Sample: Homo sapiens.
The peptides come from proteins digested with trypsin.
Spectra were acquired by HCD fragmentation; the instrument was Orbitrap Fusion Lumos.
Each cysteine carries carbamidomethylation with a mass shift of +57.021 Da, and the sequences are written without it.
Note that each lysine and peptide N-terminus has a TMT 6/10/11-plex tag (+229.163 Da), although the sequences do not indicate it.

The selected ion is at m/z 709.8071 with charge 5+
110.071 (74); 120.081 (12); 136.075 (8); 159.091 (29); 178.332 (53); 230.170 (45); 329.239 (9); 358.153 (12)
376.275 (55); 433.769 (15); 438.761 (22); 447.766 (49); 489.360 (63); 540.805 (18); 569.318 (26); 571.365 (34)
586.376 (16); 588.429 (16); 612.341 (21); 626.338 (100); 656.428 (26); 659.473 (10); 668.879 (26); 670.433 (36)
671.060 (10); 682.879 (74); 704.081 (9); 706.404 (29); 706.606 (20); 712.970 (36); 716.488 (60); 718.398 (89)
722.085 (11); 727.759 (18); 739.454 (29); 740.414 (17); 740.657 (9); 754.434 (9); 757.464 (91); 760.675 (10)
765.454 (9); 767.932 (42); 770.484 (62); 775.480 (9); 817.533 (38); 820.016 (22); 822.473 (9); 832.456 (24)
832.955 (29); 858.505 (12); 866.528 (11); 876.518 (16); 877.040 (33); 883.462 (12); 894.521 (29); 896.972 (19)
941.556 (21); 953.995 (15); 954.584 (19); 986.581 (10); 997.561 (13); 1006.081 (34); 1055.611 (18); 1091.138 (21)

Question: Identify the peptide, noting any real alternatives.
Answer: VIEVSHWGNIAVEENVDLKHTGAVLK, probability 99%

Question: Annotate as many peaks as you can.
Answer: 110.071 -> Imm-H, 159.091 -> Imm-W, 230.170 -> cleaved tag, 329.239 -> b1, 358.153 -> internal WGN, 376.275 -> y1, 438.761 -> b6-18^2+, 447.766 -> b6^2+, 489.360 -> y2, 540.805 -> b7^2+, 569.318 -> b8^2+, 571.365 -> b3, 586.376 -> internal DLK, 588.429 -> y3, 626.338 -> b9^2+, 656.428 -> y8^2+, 670.433 -> b4, 671.060 -> y14^3+, 682.879 -> b10^2+, 704.081 -> y15^3+, 706.404 -> p-17^5+, 706.606 -> p-17^5+ 13C, 712.970 -> y9^2+, 716.488 -> y5, 718.398 -> b11^2+, 727.759 -> y16^3+, 739.454 -> b5-18, 757.464 -> b5, 765.454 -> y17^3+, 767.932 -> b12^2+, 770.484 -> y10^2+, 817.533 -> y6, 820.016 -> y11^2+, 822.473 -> y19^3+, 832.456 -> b13^2+, 832.955 -> b13^2+ 13C, 866.528 -> a6, 876.518 -> b6-18, 877.040 -> y12^2+, 894.521 -> b6, 896.972 -> b14^2+, 941.556 -> y13^2+, 953.995 -> b15^2+, 954.584 -> y7, 997.561 -> y14-17^2+, 1006.081 -> y14^2+, 1055.611 -> y15^2+, 1091.138 -> y16^2+